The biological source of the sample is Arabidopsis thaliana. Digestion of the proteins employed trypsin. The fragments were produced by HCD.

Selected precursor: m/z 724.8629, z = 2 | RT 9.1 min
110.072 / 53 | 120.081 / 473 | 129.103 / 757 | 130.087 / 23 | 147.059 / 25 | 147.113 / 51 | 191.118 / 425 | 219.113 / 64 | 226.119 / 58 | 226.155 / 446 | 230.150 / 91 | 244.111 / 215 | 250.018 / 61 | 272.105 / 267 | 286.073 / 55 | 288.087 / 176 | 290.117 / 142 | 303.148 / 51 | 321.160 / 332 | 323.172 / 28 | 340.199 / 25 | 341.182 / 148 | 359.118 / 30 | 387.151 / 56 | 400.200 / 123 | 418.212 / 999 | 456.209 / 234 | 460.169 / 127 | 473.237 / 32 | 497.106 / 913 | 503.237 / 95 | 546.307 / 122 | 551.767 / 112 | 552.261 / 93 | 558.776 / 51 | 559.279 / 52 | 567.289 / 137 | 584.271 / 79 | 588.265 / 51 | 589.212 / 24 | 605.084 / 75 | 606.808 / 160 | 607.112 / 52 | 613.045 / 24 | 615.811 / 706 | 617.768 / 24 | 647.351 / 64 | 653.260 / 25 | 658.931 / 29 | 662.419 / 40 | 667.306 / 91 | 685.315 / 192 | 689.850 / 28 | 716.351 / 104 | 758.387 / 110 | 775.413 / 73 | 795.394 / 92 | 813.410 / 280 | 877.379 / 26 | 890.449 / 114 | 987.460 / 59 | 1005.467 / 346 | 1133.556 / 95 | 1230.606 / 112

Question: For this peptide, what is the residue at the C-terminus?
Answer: Lysine, i.e. K.

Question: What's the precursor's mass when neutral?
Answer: A neutral mass of 1447.711 Da follows from (m/z − 1.00728) × 2.

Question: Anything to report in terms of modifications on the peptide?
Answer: Yes, the following: propionamide on C11.

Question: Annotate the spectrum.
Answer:
120.08: Imm-F
129.10: y1-H2O
130.09: y1-NH3
147.11: y1
191.12: a2
219.11: b2
226.16: int(PK)
230.15: int(TK)
244.11: int(PC(+71.04)-CO)
272.11: int(PC(+71.04))
303.15: y2-H2O
321.16: y2
341.18: int(PKD)
359.12: int(DDQ)
400.20: y3-H2O
418.21: y3
456.21: int(PKDD)
460.17: int(DDQT)
473.24: int(DQTK)
503.24: y8^2
546.31: y4
558.78: y9-NH3^2
559.28: b5
567.29: y9^2
584.27: int(PKDDQ)
606.81: y10-H2O^2
615.81: y10^2
647.35: y5
685.32: int(PKDDQT)
716.35: parent-NH3^2
758.39: y6-NH3
775.41: y6
890.45: y7
987.46: y8-H2O
1005.47: y8
1133.56: y9
1230.61: y10

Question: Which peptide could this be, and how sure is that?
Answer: AFPKDDQTKPC(+71.04)K 0.90

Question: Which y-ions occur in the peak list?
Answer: y1, y2, y3, y4, y5, y6, y7, y8, y9 and y10.

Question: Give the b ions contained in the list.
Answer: b2 and b5.